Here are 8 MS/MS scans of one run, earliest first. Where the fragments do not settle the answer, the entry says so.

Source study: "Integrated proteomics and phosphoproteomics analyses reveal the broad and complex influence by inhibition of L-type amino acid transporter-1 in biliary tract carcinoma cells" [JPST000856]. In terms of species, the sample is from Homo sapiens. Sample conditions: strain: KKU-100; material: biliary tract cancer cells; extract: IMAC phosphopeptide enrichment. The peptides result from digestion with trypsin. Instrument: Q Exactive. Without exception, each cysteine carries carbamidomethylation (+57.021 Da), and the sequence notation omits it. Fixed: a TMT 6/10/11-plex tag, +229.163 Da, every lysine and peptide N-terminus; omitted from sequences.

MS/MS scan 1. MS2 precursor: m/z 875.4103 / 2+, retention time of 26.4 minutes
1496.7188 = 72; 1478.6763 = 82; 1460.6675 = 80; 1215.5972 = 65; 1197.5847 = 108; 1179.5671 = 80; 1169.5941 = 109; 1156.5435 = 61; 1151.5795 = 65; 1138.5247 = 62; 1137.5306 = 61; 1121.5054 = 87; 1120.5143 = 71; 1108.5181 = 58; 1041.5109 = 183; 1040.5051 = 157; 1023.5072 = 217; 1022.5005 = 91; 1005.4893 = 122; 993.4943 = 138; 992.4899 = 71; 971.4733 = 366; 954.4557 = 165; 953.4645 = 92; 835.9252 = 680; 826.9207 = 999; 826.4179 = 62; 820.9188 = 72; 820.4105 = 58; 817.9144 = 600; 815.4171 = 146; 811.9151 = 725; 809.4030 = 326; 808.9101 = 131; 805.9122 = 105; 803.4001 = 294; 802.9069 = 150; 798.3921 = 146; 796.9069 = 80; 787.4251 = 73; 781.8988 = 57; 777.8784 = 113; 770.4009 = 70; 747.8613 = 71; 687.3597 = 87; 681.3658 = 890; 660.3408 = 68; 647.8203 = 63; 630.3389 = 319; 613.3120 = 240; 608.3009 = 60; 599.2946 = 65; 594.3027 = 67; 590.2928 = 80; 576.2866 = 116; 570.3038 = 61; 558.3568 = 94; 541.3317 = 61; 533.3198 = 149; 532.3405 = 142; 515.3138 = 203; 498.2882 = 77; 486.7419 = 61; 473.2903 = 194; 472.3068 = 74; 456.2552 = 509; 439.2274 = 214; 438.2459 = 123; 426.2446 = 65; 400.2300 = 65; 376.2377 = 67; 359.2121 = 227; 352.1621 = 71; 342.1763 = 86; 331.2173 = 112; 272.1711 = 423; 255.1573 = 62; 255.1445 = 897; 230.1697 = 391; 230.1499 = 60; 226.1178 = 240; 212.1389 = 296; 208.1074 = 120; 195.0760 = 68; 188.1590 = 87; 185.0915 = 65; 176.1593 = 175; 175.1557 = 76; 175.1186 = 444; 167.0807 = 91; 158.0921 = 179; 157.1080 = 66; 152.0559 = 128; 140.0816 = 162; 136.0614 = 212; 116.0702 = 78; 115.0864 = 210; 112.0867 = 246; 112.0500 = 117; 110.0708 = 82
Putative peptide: ERDGQSS(+79.97)PQPSPR, probability 0.95
Mods: phosphorylation on S7 | Organism: Homo sapiens | Precursor neutral mass: 1748.806 Da
Labelled peaks:
112.0867: Imm-R-NH3
157.1080: y1-H2O
158.0921: y1-NH3
175.1186: y1
230.1697: cleaved tag
255.1445: y2-NH3
272.1711: y2
331.2173: a1
342.1763: y3-NH3
359.2121: b1
438.2459: y4-H2O
439.2274: y4-NH3
456.2552: y4
498.2882: b2-NH3
515.3138: b2
613.3120: b3-NH3
630.3389: b3
681.3658: y6
687.3597: b4
787.4251: a5
798.3921: b5-NH3
815.4171: b5
826.4179: precursor-H3PO4(2+)
971.4733: b7-H3PO4
1022.5005: y10-H3PO4
1137.5306: y11-H3PO4
1138.5247: y11-H3PO4 13C

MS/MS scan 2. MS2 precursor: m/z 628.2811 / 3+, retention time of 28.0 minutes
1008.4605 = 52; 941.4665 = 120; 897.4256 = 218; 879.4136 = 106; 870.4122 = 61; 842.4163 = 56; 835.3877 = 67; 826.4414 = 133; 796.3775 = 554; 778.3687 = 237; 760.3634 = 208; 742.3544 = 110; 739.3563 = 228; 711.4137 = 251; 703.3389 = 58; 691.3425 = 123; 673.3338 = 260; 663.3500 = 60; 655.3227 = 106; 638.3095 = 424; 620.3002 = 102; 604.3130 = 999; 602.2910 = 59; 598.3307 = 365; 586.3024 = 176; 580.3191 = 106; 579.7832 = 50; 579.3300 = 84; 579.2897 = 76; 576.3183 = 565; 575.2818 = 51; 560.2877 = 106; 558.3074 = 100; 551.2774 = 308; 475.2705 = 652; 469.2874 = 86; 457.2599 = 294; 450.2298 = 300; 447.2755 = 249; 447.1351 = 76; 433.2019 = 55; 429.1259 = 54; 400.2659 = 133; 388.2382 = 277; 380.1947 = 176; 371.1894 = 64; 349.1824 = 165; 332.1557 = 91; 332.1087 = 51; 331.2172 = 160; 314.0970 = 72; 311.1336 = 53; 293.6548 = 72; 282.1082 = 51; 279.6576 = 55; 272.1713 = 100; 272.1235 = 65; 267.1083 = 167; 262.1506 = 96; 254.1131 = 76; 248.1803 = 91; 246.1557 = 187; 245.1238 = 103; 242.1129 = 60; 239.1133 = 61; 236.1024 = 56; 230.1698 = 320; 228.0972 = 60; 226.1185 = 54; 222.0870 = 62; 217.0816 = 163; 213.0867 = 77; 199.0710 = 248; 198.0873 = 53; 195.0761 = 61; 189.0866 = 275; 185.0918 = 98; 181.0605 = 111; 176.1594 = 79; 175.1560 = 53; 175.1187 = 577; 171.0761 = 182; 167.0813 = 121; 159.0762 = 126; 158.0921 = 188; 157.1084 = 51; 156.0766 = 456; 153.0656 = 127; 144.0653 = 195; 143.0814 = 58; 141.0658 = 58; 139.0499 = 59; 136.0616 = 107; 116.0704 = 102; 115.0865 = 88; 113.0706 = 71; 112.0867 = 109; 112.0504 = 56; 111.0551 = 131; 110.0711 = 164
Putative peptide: TGSESS(+79.97)QTGTSTTSSR, probability 0.90
Mods: phosphorylation on S6 | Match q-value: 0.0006 | Organism: Homo sapiens | Precursor neutral mass: 1881.821 Da
Labelled peaks:
112.0867: Imm-R-NH3
141.0658: internal TG-H2O
157.1084: y1-H2O
158.0921: y1-NH3
159.0762: internal TG
171.0761: internal TS-H2O
175.1187: y1
189.0866: internal TS
199.0710: internal SE-H2O
217.0816: internal SE
230.1698: cleaved tag
245.1238: y2-NH3
262.1506: y2
331.2172: b1
332.1557: y3-NH3
349.1824: y3
388.2382: b2
433.2019: y4-NH3
447.2755: a3
450.2298: y4
457.2599: b3-H2O
475.2705: b3
551.2774: y5
576.3183: a4
586.3024: b4-H2O
604.3130: b4
620.3002: y6-H2O
638.3095: y6
663.3500: a5
673.3338: b5-H2O
691.3425: b5
739.3563: y7
760.3634: b6-H3PO4
778.3687: y8-H2O
796.3775: y8
879.4136: y9-H2O
897.4256: y9
1008.4605: y10-NH3

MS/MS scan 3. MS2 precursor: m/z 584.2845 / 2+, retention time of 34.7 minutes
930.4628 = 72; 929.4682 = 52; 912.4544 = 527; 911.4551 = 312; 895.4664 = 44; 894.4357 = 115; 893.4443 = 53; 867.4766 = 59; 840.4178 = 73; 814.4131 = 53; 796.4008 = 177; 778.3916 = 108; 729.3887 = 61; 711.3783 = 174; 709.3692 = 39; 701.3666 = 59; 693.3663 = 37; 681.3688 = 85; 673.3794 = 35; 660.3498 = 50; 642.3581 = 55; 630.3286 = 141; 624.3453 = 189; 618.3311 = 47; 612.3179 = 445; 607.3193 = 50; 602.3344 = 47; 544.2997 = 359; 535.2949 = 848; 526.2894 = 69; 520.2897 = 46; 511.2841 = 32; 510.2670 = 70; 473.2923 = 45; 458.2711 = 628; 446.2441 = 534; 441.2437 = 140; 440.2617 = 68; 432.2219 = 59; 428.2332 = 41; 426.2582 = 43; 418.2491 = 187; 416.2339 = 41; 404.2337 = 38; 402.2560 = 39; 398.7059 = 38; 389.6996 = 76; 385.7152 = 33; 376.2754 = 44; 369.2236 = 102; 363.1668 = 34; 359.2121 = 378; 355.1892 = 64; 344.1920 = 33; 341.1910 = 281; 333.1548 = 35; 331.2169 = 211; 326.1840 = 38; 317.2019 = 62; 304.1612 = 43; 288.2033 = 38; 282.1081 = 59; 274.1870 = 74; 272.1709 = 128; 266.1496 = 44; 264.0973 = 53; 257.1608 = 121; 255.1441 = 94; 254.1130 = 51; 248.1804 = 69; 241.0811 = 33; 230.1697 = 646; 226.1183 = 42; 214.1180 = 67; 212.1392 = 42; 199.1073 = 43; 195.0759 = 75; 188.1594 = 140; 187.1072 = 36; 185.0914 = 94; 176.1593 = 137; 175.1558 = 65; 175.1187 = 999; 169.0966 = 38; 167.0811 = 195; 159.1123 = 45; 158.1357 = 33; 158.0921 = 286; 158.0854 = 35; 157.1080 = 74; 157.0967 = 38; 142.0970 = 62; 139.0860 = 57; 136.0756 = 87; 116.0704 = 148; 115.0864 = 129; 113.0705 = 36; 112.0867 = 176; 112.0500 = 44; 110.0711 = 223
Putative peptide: ESPS(+79.97)PSVR, probability 0.95
Mods: phosphorylation on S4 | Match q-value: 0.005 | Organism: Homo sapiens | Precursor neutral mass: 1166.554 Da
Labelled peaks:
112.0867: Imm-R-NH3
157.0967: internal SP-CO
157.1080: y1-H2O
158.0921: y1-NH3
159.1123: internal SV-CO
167.0811: internal SP-H2O
169.0966: internal SV-H2O
175.1187: y1
185.0914: internal SP
187.1072: internal SV
230.1697: cleaved tag
257.1608: y2-NH3
274.1870: y2
331.2169: a1
344.1920: y3-NH3
359.2121: b1
418.2491: a2
428.2332: b2-H2O
440.2617: y4-H2O
441.2437: y4-NH3
446.2441: b2
458.2711: y4
535.2949: precursor-H3PO4(2+)
612.3179: b4-H3PO4
624.3453: y6-H3PO4
709.3692: b5-H3PO4
711.3783: y7-H3PO4
796.4008: b6-H3PO4
895.4664: b7-H3PO4

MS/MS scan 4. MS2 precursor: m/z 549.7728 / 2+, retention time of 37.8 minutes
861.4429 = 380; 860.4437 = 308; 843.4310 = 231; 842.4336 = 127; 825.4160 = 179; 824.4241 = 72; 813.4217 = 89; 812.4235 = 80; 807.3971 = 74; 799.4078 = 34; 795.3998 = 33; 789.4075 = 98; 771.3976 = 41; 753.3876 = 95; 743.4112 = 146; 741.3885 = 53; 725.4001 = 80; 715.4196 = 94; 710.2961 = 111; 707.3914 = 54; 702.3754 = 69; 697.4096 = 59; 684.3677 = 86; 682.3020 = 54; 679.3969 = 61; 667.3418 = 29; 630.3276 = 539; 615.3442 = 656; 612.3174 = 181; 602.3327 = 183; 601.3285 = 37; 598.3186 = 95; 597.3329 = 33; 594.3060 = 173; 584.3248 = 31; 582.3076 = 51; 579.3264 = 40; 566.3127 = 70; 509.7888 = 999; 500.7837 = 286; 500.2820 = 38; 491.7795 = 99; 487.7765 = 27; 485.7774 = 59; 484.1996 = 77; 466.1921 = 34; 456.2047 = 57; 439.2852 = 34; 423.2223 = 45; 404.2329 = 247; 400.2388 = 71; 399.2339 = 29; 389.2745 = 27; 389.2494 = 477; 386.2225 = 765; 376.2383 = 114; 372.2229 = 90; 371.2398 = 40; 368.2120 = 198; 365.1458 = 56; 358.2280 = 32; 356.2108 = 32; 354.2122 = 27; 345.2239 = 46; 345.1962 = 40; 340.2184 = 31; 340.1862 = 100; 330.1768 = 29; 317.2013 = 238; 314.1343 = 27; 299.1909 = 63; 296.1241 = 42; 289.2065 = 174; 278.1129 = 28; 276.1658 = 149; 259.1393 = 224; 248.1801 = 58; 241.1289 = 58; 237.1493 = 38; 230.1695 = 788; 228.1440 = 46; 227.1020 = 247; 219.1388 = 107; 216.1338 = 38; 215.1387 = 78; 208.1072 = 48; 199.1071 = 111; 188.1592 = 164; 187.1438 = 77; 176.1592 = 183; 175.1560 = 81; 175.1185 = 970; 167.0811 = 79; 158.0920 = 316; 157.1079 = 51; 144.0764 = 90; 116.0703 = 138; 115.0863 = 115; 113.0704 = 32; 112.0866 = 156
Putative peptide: SS(+79.97)PELTR, probability 0.98
Mods: phosphorylation on S2 | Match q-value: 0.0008 | Organism: Homo sapiens | Precursor neutral mass: 1097.531 Da
Labelled peaks:
112.0866: Imm-R-NH3
157.1079: y1-H2O
158.0920: y1-NH3
175.1185: y1
230.1695: cleaved tag
259.1393: y2-NH3
276.1658: y2
289.2065: a1
317.2013: b1
340.1862: internal PEL
371.2398: y3-H2O
372.2229: y3-NH3
386.2225: b2-H3PO4
389.2494: y3
456.2047: a2
466.1921: b2-H2O
484.1996: b2
500.2820: y4-H2O
500.7837: precursor-H3PO4(2+)
597.3329: y5-H2O
598.3186: y5-NH3
612.3174: b4-H3PO4
615.3442: y5
682.3020: a4
684.3677: y6-H3PO4
710.2961: b4
725.4001: b5-H3PO4

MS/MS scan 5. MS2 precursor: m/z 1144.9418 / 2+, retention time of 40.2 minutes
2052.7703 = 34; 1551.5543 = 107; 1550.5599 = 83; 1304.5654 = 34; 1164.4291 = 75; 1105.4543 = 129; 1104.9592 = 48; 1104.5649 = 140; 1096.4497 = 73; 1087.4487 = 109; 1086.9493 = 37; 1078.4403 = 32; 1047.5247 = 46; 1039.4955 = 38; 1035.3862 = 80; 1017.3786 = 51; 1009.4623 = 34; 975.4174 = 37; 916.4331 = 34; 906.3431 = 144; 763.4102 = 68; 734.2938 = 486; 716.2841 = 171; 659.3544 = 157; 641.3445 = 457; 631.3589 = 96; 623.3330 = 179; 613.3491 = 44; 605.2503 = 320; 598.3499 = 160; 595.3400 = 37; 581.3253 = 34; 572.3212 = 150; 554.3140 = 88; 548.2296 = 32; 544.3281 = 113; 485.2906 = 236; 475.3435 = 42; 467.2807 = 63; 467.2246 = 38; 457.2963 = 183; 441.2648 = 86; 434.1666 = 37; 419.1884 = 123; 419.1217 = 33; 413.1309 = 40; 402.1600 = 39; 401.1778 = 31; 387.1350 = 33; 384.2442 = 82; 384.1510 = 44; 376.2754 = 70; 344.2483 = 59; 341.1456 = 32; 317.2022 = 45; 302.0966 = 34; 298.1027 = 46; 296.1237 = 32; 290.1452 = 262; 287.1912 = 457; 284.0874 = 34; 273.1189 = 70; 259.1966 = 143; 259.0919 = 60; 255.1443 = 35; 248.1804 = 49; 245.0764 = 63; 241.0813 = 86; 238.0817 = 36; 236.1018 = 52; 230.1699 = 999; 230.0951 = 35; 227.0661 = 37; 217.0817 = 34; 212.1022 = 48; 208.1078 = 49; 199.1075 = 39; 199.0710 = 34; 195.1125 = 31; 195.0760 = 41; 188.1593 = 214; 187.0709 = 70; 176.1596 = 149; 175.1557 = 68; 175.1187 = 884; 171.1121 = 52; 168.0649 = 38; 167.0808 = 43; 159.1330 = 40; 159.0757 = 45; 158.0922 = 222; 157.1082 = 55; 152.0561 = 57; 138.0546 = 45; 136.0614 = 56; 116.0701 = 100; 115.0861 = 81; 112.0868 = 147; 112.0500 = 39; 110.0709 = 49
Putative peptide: GPTSS(+79.97)PCEEEGDEGEEDR, probability 0.98
Mods: phosphorylation on S5 | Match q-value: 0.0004 | Organism: Homo sapiens | Precursor neutral mass: 2287.869 Da
Labelled peaks:
112.0868: Imm-R-NH3
157.1082: y1-H2O
158.0922: y1-NH3
159.0757: internal EG-CO
171.1121: internal PT-CO
175.1187: y1
187.0709: internal EG
199.1075: internal PT
217.0817: internal DE-CO
227.0661: internal DE-H2O
230.1699: cleaved tag
241.0813: internal EE-H2O
245.0764: internal DE
259.0919: internal EE
259.1966: a1
273.1189: y2-NH3
284.0874: internal EGD-H2O
287.1912: b1
290.1452: y2
302.0966: internal EGD
384.2442: b2
387.1350: internal PCE
401.1778: y3-H2O
402.1600: y3-NH3
419.1217: internal CEE
419.1884: y3
457.2963: a3
467.2807: b3-H2O
485.2906: b3
544.3281: a4
548.2296: y4
554.3140: b4-H2O
572.3212: b4
605.2503: y5
641.3445: b5-H3PO4
716.2841: y6-H2O
734.2938: y6
906.3431: y8
1017.3786: y9-H2O
1035.3862: y9
1164.4291: y10
1550.5599: y13
1551.5543: y13 13C

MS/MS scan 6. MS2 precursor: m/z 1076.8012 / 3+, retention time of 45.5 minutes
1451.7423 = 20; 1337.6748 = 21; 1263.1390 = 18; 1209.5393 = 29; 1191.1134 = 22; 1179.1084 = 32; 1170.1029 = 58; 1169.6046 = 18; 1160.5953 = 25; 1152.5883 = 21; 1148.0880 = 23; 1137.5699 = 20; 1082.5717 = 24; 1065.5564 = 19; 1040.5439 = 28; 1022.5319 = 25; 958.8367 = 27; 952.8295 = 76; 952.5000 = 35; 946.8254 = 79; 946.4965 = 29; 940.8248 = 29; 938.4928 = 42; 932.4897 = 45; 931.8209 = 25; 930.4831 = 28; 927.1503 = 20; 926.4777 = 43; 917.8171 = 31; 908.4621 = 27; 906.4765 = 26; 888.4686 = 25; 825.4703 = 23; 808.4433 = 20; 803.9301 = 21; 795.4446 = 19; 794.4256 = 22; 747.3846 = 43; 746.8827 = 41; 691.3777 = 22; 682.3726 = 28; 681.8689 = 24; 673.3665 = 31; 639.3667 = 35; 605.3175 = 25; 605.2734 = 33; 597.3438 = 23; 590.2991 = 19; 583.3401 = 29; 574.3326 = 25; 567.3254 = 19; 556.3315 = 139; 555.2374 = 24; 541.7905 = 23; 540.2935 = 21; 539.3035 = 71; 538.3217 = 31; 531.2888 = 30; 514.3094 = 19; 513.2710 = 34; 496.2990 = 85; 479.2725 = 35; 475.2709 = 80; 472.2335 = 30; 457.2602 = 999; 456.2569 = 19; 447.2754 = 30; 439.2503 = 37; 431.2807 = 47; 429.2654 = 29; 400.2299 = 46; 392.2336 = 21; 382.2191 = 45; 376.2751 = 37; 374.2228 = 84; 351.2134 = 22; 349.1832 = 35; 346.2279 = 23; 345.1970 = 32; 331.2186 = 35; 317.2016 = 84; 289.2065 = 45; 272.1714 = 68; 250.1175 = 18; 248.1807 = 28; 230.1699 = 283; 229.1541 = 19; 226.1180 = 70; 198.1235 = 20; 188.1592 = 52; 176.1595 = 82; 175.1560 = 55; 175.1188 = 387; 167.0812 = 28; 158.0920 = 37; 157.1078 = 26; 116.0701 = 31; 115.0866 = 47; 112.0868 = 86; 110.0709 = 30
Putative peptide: no confident match
Precursor neutral mass: 3227.382 Da

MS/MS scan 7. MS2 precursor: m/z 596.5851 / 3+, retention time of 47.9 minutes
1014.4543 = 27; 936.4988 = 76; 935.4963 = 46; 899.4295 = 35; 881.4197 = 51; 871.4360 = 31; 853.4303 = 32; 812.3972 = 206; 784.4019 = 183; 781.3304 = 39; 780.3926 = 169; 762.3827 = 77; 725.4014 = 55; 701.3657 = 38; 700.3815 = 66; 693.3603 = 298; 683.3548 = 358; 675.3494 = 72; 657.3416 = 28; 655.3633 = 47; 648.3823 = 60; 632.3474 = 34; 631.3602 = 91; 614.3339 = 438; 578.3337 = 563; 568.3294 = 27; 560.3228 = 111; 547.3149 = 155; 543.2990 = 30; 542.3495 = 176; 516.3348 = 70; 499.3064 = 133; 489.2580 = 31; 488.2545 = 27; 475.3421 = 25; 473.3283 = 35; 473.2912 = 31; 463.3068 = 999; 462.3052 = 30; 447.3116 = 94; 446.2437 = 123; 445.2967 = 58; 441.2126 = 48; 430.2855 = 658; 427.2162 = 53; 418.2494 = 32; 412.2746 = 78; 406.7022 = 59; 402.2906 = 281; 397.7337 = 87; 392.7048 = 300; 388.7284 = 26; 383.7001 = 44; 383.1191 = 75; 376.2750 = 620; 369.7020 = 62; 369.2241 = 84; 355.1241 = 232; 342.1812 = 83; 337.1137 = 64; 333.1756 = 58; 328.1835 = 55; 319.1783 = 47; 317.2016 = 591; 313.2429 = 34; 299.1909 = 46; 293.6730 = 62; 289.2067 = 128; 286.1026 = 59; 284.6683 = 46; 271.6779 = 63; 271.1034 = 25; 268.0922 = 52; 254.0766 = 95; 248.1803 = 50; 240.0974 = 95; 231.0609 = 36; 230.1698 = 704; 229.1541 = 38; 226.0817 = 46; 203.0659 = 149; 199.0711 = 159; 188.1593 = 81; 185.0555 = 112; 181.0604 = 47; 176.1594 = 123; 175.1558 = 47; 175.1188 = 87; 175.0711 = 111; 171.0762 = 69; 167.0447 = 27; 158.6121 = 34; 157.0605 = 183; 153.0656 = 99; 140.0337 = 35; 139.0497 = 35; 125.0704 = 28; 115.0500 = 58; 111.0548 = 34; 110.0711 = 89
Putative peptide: SLS(+79.97)DS(+79.97)ESDDSK, probability 0.55; else SLS(+79.97)DSES(+79.97)DDSK, probability 0.35; else SLSDS(+79.97)ES(+79.97)DDSK, probability 0.10
Organism: Homo sapiens | Precursor neutral mass: 1786.733 Da
Labelled peaks under the best match:
175.0711: internal SD-CO
185.0555: internal SD-H2O
203.0659: internal SD
230.1698: cleaved tag
231.0609: internal DD
289.2067: a1
317.2016: b1
376.2750: y1
402.2906: a2
412.2746: b2-H2O
430.2855: b2
445.2967: y2-H2O
463.3068: y2
499.3064: b3-H3PO4
560.3228: y3-H2O
578.3337: y3
614.3339: b4-H3PO4
675.3494: y4-H2O
693.3603: y4
762.3827: y5-H2O
780.3926: y5
781.3304: b5-H3PO4

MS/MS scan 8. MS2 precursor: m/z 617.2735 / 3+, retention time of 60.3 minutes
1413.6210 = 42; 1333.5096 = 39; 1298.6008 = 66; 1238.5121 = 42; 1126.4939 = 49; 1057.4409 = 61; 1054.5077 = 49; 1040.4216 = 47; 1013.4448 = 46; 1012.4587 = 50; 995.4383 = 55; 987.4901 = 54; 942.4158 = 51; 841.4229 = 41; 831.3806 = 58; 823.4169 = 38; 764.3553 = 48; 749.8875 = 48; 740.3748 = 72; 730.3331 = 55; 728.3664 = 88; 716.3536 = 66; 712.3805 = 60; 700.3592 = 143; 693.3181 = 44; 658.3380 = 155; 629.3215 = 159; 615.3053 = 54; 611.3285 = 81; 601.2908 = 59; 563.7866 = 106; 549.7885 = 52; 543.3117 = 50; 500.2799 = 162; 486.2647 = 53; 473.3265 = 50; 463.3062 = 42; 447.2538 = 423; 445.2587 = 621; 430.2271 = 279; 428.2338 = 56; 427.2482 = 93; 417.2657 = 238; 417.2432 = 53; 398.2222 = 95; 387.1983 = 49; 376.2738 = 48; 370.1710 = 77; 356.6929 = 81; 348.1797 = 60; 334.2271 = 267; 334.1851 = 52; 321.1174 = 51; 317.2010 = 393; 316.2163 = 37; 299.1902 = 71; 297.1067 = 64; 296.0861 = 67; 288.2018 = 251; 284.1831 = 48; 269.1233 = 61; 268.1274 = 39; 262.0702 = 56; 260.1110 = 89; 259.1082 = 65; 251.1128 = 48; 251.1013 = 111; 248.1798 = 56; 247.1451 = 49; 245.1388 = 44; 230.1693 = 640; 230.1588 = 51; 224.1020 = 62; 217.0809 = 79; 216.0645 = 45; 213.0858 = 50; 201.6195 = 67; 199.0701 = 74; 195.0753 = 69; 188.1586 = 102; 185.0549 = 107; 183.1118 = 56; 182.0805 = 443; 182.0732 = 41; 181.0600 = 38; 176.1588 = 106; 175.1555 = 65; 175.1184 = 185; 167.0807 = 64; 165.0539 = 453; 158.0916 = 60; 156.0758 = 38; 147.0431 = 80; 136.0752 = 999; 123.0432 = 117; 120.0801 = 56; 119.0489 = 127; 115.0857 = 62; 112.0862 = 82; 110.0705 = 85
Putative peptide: SQPS(+79.97)ETERLTDDY, probability 0.85; else SQPSETERLT(+79.97)DDY, probability 0.10
Mods: phosphorylation on S4 | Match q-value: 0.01 | Organism: Homo sapiens | Precursor neutral mass: 1848.799 Da
Labelled peaks under the best match:
112.0862: Imm-R-NH3
136.0752: Imm-Y
182.0805: y1
230.1693: cleaved tag
297.1067: y2
317.2010: b1
387.1983: internal TER
417.2657: a2
427.2482: b2-H2O
428.2338: b2-NH3
445.2587: b2
486.2647: internal RLTD
500.2799: internal TERL
563.7866: b8-H3PO4(2+)
611.3285: b4-H3PO4
728.3664: b11-H3PO4(2+)
740.3748: b5-H3PO4
764.3553: y6-H2O
841.4229: b6-H3PO4
1012.4587: y8